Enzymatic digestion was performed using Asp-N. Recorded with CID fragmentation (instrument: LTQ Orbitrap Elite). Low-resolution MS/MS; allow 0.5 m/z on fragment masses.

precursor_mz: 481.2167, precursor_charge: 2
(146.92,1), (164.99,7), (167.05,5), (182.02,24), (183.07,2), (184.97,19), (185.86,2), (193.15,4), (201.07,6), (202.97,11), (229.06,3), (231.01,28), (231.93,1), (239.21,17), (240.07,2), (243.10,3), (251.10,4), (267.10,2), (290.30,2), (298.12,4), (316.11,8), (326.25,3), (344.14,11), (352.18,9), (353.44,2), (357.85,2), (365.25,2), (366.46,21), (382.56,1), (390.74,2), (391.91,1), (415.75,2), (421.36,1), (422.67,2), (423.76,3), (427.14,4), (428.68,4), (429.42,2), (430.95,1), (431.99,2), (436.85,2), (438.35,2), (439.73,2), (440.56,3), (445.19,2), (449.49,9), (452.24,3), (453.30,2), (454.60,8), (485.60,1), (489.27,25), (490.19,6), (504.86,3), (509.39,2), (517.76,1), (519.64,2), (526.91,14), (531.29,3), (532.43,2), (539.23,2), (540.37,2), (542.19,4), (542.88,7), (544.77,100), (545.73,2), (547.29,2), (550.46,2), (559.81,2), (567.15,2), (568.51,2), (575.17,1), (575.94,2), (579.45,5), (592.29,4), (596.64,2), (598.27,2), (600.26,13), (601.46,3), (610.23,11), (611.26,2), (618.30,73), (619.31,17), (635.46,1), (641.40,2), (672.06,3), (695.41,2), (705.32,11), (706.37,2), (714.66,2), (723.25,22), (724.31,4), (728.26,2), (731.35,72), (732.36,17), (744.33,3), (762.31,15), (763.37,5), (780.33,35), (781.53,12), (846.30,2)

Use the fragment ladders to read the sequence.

A neutral mass of 960.419 Da follows from the precursor at m/z 481.2167 with charge 2+.

We read the y series from the C-terminus, starting from water plus a proton (19.018):
y1 182.02: +163.00 = Y
y2 239.21: +57.19 = G
y3 352.18: +112.97 = L/I
y4 489.27: +137.09 = H
y5 618.30: +129.03 = E
y6 731.35: +113.05 = L/I
What remains between the final y ion and the whole peptide (MH+)? 230.08 = maybe D + D, or E + T, or M + V; order not shown

b ladder from the N-terminus, baseline proton = 1.007:
b2 231.01: +230.00 = maybe D + D, or E + T, or M + V; order not shown
b3 344.14: +113.13 = L/I
b5 610.23: +266.09 = maybe E + H; order not shown
b6 723.25: +113.02 = L/I
b7 780.33: +57.08 = G
The last b ion falls 163.09 short of MH+ minus water, which corresponds to Y

Putting the steps together: {230.00}LEHLGY. This is not a full sequence. Mass does not tell L from I, so L stands for either.

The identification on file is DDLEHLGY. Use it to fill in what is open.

Gap 230.00 -> DD (230.054)
Calculated mass 960.419 Da; observed 960.419 Da.

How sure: very high
Fragment ions: 182.02 [y1]; 202.97 [a2]; 231.01 [b2]; 239.21 [y2]; 316.11 [a3]; 344.14 [b3]; 352.18 [y3]; 366.46 [y6++]; 445.19 [a4]; 489.27 [y4]; 490.19 [y4 M+1]; 592.29 [b5-H2O]; 600.26 [y5-H2O]; 610.23 [b5]; 611.26 [b5 M+1]; 618.30 [y5]; 619.31 [y5 M+1]; 705.32 [b6-H2O]; 706.37 [b6-H2O M+1]; 723.25 [b6]; 724.31 [b6 M+1]; 731.35 [y6]; 732.36 [y6 M+1]; 762.31 [b7-H2O]; 763.37 [b7-H2O M+1]; 780.33 [b7]; 781.53 [b7 M+1]